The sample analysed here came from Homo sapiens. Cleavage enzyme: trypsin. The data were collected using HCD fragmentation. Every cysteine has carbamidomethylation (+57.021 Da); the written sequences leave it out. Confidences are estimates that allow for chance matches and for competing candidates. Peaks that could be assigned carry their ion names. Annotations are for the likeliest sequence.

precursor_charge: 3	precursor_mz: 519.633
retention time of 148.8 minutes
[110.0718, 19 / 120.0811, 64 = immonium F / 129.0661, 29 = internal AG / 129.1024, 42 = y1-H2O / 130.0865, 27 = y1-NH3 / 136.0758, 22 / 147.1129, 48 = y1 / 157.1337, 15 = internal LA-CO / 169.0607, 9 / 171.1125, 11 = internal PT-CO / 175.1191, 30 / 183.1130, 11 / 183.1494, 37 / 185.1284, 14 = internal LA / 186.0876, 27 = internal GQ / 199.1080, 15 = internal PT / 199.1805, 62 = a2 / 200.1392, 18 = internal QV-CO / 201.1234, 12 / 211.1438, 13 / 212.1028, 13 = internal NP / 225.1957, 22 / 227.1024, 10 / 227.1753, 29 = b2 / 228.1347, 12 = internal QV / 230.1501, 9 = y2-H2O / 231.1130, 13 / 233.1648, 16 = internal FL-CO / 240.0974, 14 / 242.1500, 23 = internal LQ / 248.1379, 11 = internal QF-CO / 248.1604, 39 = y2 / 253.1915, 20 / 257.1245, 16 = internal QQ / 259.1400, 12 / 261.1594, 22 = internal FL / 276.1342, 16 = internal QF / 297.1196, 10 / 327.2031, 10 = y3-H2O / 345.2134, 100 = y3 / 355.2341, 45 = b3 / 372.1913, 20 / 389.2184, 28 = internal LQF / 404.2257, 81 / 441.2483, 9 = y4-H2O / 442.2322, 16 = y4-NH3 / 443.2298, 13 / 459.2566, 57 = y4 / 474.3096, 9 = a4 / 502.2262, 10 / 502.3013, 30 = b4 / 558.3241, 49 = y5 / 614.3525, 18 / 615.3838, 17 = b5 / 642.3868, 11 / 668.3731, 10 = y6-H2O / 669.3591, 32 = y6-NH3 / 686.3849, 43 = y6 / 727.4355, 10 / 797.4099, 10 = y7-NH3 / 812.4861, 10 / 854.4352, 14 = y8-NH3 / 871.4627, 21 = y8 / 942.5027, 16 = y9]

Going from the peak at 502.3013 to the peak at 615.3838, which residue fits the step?
For a gap of 113.0825, the match is leucine or isoleucine (L/I), with residue mass 113.0841.

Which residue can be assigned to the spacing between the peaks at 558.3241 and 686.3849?
Observed difference: 128.0608. Matching residue: glutamine (Q). Residue mass: 128.0586.

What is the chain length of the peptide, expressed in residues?
Its length is 14 residues.

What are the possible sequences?
1) LLQFLAGQQVNPTK [secure]